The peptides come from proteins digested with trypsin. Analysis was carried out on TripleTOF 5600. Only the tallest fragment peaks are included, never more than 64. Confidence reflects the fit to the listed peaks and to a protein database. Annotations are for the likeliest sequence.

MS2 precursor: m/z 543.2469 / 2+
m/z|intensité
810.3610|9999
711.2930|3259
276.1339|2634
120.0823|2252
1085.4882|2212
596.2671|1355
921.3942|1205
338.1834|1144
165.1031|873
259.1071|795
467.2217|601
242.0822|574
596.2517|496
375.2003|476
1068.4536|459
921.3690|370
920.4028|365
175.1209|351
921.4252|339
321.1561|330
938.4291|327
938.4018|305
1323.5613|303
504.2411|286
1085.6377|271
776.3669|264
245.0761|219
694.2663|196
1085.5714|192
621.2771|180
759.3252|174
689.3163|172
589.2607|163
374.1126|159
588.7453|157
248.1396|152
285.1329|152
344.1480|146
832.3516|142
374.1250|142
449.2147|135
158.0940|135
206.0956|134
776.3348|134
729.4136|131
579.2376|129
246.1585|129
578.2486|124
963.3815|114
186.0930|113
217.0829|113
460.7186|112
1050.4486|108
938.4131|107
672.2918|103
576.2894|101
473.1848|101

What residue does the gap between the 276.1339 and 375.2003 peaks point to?
Difference 99.0664, in line with valine (V) (residue mass 99.0684).

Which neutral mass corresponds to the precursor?
Evaluating 2 × (m/z − 1.00728) gives 1084.479 Da.

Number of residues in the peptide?
A total of 8 residues.

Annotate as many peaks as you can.
mz,ion
175.12,y1
338.18,y2
467.22,y3
596.27,y4
711.29,y5
810.36,y6
938.43,y7
276.13,b2
375.20,b3
158.09,y1-NH3
321.16,y2-NH3
449.21,y3-H2O
578.25,y4-H2O
579.24,y4-NH3
694.27,y5-NH3
920.40,y7-H2O
921.39,y7-NH3
259.11,b2-NH3
248.14,a2
1085.49,p
217.08,internal DE-CO
245.08,internal DE
473.18,internal VDEE
120.08,Imm-F

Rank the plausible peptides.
{"FQVDEEYR": "near certain, 99%"}